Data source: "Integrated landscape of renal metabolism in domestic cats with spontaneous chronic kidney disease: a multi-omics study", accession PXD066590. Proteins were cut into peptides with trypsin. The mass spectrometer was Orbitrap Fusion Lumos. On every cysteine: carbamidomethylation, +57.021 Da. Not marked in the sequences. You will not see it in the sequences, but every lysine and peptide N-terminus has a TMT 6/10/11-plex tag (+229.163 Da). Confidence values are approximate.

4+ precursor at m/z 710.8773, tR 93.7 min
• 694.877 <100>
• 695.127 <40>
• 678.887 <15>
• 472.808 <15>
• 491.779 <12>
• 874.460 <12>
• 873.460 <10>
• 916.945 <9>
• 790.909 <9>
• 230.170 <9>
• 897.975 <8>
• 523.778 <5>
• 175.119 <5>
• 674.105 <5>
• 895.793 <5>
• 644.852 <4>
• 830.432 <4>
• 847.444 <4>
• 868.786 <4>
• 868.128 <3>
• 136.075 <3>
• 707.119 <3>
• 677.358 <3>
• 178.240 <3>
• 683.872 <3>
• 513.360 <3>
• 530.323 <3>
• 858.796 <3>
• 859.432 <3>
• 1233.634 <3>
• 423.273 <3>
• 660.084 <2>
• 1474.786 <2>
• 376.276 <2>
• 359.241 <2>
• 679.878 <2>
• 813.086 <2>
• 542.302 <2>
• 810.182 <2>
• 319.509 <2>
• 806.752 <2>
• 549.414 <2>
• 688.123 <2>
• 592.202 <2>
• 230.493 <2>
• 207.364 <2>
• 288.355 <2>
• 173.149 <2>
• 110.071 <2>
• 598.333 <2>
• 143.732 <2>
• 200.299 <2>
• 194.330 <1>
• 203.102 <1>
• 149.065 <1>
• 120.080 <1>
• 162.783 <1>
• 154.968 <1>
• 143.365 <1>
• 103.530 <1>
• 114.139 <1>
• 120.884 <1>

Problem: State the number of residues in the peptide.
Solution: Its length is 20 residues.

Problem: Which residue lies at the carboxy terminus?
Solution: Arginine, symbol R.

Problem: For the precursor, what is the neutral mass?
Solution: Neutral mass: 2839.480 Da; formula: (m/z − 1.00728) × 4.

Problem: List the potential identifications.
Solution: LGLM[+15.9949]RDDTIYENDDVKEAIR
Match probability: 99%

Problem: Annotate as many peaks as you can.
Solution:
694.877,p-CH4SO++++
695.127,p-CH4SO++++ isotope
472.808,y6++
790.909,y11++
230.170,tag ion
897.975,y13++
523.778,b7++
175.119,y1+
644.852,y9++
847.444,y12++
136.075,imm Y
513.360,b3+
530.323,y7++
423.273,y5++
359.241,y3+

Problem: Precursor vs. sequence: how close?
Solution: m/z (calc) = 710.8771; error = +0.3 ppm.